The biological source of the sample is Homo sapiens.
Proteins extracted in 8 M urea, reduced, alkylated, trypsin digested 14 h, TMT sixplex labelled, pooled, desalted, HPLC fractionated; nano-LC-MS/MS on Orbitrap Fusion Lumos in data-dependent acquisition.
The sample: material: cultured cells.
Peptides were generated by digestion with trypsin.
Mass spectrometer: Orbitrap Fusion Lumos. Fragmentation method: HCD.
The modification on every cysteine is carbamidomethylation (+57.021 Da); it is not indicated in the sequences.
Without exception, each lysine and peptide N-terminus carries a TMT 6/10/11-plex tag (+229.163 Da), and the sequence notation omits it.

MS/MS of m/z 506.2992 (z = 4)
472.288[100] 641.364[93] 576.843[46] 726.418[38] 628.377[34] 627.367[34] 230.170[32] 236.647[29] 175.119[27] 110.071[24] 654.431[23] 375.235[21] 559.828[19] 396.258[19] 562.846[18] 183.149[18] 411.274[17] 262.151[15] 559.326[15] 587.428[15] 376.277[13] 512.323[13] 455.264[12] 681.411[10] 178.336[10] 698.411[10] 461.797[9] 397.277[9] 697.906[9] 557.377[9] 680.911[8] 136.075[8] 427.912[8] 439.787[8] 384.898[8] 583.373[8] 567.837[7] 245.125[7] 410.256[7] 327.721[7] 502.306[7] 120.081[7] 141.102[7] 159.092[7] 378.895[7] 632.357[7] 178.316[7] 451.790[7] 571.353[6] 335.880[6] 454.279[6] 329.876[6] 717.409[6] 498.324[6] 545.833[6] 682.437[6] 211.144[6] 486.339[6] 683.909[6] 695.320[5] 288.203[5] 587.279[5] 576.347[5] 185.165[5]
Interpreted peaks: 175.119 is y1 +R, 262.151 is y2 +S, 375.235 is y3 +I, 472.288 is y4 +P, 236.647 is y4++, 571.353 is y5 +V, 628.377 is y6 +G, 587.428 is b1 +K, 411.274 is b3++ +PH, 461.797 is b4++ +T, 512.323 is b5++ +T, 576.843 is b6++ +E, 384.898 is b6+++, 641.364 is b7++ +E, 427.912 is b7+++, 697.906 is b8++ +I, 726.418 is b9++ +G, 245.125 is y2-NH3, 454.279 is y4-H2O, 455.264 is y4-NH3, 567.837 is b6-H2O++, 632.357 is b7-H2O++, 717.409 is b9-H2O++, 183.149 is int. PI-CO, 211.144 is int. PI, 110.071 is imm. H, 230.170 is cleaved tag, 698.411 is b8++ isotope
Top candidate: KPHTTEEIGVPISR
Reliability: confident, 99%
Monoisotopic mass: 2021.1675 Da; Error: +0.1 ppm; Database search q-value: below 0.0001; Protein: Ubiquitin carboxyl-terminal hydrolase 36 (USP36, Q9P275); Location: 478-491; Observed mass: 2021.168 Da; Order taken from the database: P2-H3